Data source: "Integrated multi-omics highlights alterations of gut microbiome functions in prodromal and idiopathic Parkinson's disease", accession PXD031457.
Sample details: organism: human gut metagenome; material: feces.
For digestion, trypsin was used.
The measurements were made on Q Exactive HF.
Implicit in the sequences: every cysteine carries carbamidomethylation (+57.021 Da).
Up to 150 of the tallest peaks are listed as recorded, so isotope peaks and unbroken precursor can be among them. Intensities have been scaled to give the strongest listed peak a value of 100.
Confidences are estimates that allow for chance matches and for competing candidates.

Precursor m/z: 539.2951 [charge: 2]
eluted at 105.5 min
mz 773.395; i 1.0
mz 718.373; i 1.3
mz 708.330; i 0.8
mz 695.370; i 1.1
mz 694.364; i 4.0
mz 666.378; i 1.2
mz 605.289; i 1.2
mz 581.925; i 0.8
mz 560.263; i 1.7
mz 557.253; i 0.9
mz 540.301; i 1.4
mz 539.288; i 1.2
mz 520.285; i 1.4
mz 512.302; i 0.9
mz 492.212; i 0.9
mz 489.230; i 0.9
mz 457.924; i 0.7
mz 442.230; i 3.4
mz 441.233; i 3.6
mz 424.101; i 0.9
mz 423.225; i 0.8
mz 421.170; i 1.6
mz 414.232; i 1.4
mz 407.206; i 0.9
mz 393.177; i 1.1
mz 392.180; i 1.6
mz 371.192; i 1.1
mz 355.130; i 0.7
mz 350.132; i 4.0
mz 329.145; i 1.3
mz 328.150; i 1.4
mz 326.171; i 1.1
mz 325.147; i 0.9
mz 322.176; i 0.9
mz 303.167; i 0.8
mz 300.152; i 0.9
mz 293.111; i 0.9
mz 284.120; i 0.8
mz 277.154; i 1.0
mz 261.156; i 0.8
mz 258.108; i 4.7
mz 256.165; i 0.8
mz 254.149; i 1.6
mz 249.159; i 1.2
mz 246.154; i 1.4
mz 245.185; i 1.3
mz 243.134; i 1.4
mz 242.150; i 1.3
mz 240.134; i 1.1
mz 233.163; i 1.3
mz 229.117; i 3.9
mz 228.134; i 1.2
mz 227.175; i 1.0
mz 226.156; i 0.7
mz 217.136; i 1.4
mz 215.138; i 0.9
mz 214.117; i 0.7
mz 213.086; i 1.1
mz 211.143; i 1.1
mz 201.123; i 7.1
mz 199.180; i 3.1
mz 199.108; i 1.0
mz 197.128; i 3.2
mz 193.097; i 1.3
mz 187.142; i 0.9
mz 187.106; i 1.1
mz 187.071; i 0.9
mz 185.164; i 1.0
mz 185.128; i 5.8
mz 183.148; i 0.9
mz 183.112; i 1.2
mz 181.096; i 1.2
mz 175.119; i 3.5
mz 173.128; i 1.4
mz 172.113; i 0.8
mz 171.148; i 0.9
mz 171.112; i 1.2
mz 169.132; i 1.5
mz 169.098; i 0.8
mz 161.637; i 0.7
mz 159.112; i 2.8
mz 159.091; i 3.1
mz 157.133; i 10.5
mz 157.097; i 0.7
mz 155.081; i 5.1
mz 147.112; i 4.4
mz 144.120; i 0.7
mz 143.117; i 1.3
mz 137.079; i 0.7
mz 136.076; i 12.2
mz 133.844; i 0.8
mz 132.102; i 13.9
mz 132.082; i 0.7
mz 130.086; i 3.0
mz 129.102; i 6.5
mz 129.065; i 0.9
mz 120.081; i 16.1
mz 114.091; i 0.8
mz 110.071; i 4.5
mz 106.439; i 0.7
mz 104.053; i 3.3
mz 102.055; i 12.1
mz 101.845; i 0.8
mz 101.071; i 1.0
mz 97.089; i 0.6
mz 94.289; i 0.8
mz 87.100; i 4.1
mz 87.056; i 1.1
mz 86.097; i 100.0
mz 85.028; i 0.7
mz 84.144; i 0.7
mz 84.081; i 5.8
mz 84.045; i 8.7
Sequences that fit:
1. ALAGEYIDIL: 98%
Mods: none | Theoretical neutral mass: 1076.5754 Da | Bonds covered: 7 of 9 | Neutral mass: 1076.576 Da
Peak identities:
84.045: E-H2O immonium
86.097: L/I immonium
87.100: L/I immonium+i
101.071: internal-AG-CO
102.055: E immonium
114.091: y1-H2O
129.065: internal-AG
132.102: y1
136.076: Y immonium
137.079: Y immonium+i
157.133: a2
185.128: b2
187.071: internal-GE
201.123: internal-ID-CO
227.175: y2-H2O
229.117: internal-ID
242.150: internal-LAG
245.185: y2
249.159: internal-YI-CO
256.165: b3
258.108: internal-AGE
277.154: internal-YI
293.111: internal-EY
350.132: internal-GEY
371.192: internal-LAGE
392.180: internal-YID
414.232: a5
421.170: internal-AGEY
442.230: b5
605.289: b6
718.373: b7